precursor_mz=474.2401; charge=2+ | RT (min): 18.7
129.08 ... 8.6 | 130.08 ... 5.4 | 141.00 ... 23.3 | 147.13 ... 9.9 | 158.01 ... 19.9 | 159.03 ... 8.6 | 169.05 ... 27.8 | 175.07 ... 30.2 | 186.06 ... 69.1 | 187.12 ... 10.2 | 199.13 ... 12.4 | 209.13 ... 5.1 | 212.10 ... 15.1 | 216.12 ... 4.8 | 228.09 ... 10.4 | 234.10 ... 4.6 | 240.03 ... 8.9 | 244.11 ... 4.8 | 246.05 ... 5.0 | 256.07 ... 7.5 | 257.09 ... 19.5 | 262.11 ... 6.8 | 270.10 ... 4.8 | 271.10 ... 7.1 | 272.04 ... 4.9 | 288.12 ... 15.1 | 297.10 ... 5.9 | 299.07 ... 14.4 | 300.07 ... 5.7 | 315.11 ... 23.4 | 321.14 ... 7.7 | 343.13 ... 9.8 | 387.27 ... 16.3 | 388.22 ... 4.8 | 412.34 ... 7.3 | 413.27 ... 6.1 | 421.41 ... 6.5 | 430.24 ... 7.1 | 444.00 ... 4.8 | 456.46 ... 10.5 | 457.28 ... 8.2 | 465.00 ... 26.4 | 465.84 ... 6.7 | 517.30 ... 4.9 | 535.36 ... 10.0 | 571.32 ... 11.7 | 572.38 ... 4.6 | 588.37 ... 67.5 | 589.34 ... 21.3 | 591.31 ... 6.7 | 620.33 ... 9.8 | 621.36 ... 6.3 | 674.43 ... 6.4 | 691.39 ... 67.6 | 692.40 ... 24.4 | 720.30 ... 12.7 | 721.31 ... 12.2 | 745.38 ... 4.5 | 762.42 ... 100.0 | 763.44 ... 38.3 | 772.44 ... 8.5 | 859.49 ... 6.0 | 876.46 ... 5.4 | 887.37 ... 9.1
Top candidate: ANACNSVIR
Reliability: 0.99
Modifications: none | Elemental formula: C37H66N14O13S | Theoretical neutral mass: 946.4654 Da | Precursor error: +0.2 ppm | Intensity explained: 60% | Bond coverage: 7 of 8 | Source protein: Sarcoplasmic/endoplasmic reticulum calcium ATPase 1 (Atp2a1, Q8R429) | Residues: 468-476 | Organism: Mus musculus
Peaks accounted for: 158.01 [a2 or y1-NH3] | 169.05 [b2-NH3] | 175.07 [y1] | 186.06 [b2] | 240.03 [b3-NH3] | 257.09 [b3] | 270.10 [y2-H2O] | 271.10 [y2-NH3] | 288.12 [y2] | 343.13 [b4-NH3] | 387.27 [y3] | 388.22 [y3 isotope] | 571.32 [y5-NH3] | 572.38 [y5-NH3 isotope] | 588.37 [y5] | 589.34 [y5 isotope] | 691.39 [y6] | 692.40 [y6 isotope] | 762.42 [y7] | 763.44 [y7 isotope] | 859.49 [y8-NH3] | 876.46 [y8]

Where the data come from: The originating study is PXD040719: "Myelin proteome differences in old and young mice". The material is from Mus musculus. Sample details: strain: C57BL/6J; material: sciatic nerve myelin fraction (pooled nerves); extract: myelin isolated by sucrose gradient ultracentrifugation. The peptides result from digestion with trypsin. Acquisition details: instrument Orbitrap Fusion Lumos, fragmentation HCD. Fragment masses are of low resolution, good to about 0.5 m/z.